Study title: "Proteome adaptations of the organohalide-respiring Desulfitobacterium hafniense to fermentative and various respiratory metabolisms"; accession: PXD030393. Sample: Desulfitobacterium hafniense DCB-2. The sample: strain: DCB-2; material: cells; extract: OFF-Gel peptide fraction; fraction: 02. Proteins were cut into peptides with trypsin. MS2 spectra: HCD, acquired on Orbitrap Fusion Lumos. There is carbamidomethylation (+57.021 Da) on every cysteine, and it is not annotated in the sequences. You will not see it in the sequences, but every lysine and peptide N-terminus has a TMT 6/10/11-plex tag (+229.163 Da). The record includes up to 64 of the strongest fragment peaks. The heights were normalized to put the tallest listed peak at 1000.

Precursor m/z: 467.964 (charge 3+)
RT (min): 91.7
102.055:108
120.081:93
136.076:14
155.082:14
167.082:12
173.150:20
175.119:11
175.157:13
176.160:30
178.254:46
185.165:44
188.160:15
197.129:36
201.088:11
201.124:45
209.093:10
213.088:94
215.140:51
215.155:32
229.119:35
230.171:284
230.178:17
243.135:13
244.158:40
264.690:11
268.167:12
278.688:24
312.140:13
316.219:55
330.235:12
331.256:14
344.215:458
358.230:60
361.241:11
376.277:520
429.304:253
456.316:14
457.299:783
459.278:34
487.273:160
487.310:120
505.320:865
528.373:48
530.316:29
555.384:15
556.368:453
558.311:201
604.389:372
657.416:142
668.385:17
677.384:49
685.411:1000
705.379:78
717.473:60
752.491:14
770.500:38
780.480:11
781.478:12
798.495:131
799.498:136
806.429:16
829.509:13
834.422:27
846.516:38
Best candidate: NIVEIVEK (0.99)
Mods: only the fixed ones; Elemental formula: C58[13C]8H114N12[15N]2O18; Protein's organism: Desulfitobacterium hafniense; Stretches of unproven order: none
Assignments:
m/z 685.411: b4
m/z 505.320: y2
m/z 457.299: b2
m/z 376.277: y1
m/z 344.215: b1
m/z 556.368: b3
m/z 604.389: y3
m/z 230.171: tag ion
m/z 429.304: a2
m/z 657.416: a4
m/z 799.498: b5 isotope
m/z 798.495: b5
m/z 487.310: y2-H2O
m/z 102.055: immonium E
m/z 717.473: y4
m/z 316.219: a1
m/z 215.140: internal-EI-CO
m/z 528.373: a3
m/z 201.124: internal-VE-CO
m/z 244.158: y2-H2O^2+
m/z 770.500: a5
m/z 846.516: y5
m/z 229.119: internal-VE
m/z 668.385: b4-NH3
m/z 243.135: internal-EI
m/z 780.480: b5-H2O